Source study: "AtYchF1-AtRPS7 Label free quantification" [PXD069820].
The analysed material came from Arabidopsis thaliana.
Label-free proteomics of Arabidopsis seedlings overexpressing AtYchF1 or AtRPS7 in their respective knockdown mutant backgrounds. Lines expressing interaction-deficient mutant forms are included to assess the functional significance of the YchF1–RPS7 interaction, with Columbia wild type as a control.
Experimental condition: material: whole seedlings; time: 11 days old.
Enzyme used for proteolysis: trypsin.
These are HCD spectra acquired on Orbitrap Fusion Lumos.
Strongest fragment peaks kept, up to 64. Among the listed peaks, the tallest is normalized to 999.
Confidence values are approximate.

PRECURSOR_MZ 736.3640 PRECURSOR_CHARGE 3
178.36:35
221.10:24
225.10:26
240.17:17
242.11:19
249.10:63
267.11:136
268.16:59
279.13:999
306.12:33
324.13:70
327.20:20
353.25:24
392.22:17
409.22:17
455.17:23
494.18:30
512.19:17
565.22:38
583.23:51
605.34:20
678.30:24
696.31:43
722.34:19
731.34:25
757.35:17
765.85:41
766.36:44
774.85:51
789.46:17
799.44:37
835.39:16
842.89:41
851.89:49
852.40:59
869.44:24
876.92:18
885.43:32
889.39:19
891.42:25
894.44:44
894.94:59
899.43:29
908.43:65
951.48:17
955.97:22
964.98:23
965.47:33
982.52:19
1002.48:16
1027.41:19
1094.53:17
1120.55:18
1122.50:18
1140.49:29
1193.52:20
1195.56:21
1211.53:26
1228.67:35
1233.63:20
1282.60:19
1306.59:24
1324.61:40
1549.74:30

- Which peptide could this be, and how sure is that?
  1. EHGMGAIC(cam)NGIALHSPGLIPY - 99%

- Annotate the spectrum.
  {"225.10": "int HS", "242.11": "int SPG", "249.10": "b2-H2O", "267.11": "b2", "268.16": "int PGL", "279.13": "y2", "306.12": "b3-H2O", "324.13": "b3", "392.22": "y3", "409.22": "int ALHS", "455.17": "b4", "494.18": "b5-H2O", "512.19": "b5", "565.22": "b6-H2O", "583.23": "b6", "678.30": "b7-H2O", "696.31": "b7", "722.34": "b14-H2O^2+", "731.34": "b14^2+", "765.85": "b15-H2O^2+", "766.36": "b15-H2O^2+ isotope", "774.85": "b15^2+", "842.89": "b17-H2O^2+", "851.89": "b17^2+", "852.40": "b17^2+ isotope", "899.43": "b18-H2O^2+", "908.43": "b18^2+", "955.97": "b19-H2O^2+", "964.98": "b19^2+", "965.47": "b19^2+ isotope", "1027.41": "b10", "1140.49": "b11", "1193.52": "b12-H2O", "1211.53": "b12", "1306.59": "b13-H2O", "1324.61": "b13"}

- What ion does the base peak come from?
  m/z: 279.13 | Ion: y2 | Description: the last 2 residues (PY), charge 1+